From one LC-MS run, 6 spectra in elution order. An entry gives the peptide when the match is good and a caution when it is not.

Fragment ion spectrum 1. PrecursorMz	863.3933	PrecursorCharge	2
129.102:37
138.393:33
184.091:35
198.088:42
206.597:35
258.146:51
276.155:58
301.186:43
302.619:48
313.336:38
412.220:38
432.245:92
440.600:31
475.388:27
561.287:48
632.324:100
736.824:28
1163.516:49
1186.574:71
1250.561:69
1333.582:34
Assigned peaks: y2 +EK 276.155; y4 +GV 432.245; y5 +E 561.287; y6 +A 632.324; y12 1250.561; y1-H2O 129.102; y2-H2O 258.146; y12-CH4SO 1186.574; b3-H2O 198.088; b5-CH4SO 412.220
Best hit: GTGLM[Oxidation]SGNNM[Oxidation]VAEGVEK
How sure: high, 90%
Error: +0.6 ppm
Matched intensity: 60%
Bonds covered: 5 of 16
Precursor neutral mass: 1724.772 Da
Order not fixed by the main ion series: G1-M5, S6-V11, G14-V15, E16-K17

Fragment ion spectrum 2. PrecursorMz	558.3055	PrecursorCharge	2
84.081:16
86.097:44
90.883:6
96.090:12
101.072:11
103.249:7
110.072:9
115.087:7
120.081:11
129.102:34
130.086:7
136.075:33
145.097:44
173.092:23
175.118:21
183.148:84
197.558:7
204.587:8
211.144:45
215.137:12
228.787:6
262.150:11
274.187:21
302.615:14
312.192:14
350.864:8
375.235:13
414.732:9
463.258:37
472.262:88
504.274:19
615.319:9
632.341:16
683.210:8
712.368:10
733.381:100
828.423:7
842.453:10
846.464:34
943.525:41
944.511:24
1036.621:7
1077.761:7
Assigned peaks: y1 +R 175.118; y2 +S 262.150; y3 +L 375.235; y4 +E 504.274; y5 +Q 632.341; y6 +T 733.381; y7 +L 846.464; y8 +P 943.525; y8++ 472.262; b2 +TA 173.092; y7-H2O++ 414.732; y8-H2O++ 463.258; a2 145.097; int PL-CO 183.148; int PL 211.144; int LT 215.137; int PLT 312.192; imm(L/I) 86.097; imm(Q) 101.072
Best hit: TAPLTQELSR
How sure: very high, 99%
Error: -1.6 ppm
Matched intensity: 70%
Bonds covered: 8 of 9
Precursor neutral mass: 1114.596 Da
Order not fixed by the main ion series: T1-A2

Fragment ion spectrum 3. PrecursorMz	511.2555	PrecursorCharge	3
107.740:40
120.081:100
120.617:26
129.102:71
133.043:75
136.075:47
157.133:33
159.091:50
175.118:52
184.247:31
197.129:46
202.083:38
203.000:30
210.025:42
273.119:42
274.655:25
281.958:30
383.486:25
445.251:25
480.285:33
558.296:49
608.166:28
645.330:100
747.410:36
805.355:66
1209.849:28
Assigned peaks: y1 +R 175.118; y5 558.296; y6 +S 645.330; y7 +C[Carbamidomethyl] 805.355; b2 +SN 202.083; b3 +A 273.119; imm(C(cam)) 133.043
Best hit: SNAIDLLC[Carbamidomethyl]SGQTPR
How sure: high, 90%
Error: -0.9 ppm
Matched intensity: 36%
Bonds covered: 6 of 13
Precursor neutral mass: 1530.745 Da
Order not fixed by the main ion series: S1-N2, I4-L7, G10-P13

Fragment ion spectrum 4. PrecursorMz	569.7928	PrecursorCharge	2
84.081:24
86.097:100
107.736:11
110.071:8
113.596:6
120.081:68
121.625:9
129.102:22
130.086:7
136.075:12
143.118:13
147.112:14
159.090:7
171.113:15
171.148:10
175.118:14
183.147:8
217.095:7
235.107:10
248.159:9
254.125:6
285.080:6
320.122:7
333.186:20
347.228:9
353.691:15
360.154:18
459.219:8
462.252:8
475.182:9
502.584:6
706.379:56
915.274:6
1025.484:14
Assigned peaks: y1 +K 147.112; y2 +T 248.159; y3 +V 347.228; y4 +D 462.252; y6 +PF 706.379; y6++ 353.691; y9 +GFD 1025.484; b2 +LG 171.113; y1-H2O 129.102; y1-NH3 130.086; a2 143.118; int GFD 320.122; int FDP 360.154; int PFDV 459.219; int DPFD 475.182; imm(K-NH3) 84.081; imm(L/I) 86.097; imm(F) 120.081
Best hit: LGFDPFDVTK
How sure: very high, 99%
Error: +0.4 ppm
Matched intensity: 74%
Bonds covered: 7 of 9
Precursor neutral mass: 1137.571 Da
Order not fixed by the main ion series: F3-D4, P5-F6

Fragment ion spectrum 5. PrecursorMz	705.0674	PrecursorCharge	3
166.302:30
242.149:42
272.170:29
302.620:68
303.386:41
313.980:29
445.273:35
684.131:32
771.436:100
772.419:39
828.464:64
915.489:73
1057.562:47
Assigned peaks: y4 445.273; y8 771.436; y9 +G 828.464; y10 +S 915.489; y12 +AA 1057.562; int LQ 242.149
Best hit: SALSSLITGILAASGPGTAGLQK
How sure: low, 60%
Precursor neutral mass: 2112.180 Da

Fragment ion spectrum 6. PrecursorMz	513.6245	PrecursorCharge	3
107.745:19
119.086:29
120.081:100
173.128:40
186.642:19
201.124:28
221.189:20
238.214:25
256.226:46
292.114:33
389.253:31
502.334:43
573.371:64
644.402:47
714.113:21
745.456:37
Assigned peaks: y3 +LTR 389.253; y4 +L 502.334; y5 +A 573.371; y6 +A 644.402; y7 +T 745.456; b2 +IS 201.124; a2 173.128; imm(F) 120.081
Best hit: ISLADFFTAALLTR
How sure: high, 90%
Error: +0.8 ppm
Matched intensity: 65%
Bonds covered: 6 of 13
Precursor neutral mass: 1537.852 Da
Order not fixed by the main ion series: I1-S2, L3-F7, L12-R14

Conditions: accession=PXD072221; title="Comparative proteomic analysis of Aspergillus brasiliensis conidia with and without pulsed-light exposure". Sampled organism(s): Aspergillus brasiliensis CBS 101740. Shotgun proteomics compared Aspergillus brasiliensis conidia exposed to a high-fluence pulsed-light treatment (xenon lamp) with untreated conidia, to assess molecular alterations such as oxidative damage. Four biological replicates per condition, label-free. Conditions of this sample: strain: CBS 101740; material: conidia; treatment: untreated control; dose: 0 J/cm2. Enzyme used for proteolysis: trypsin. The experiment used Q Exactive HF as its mass spectrometer.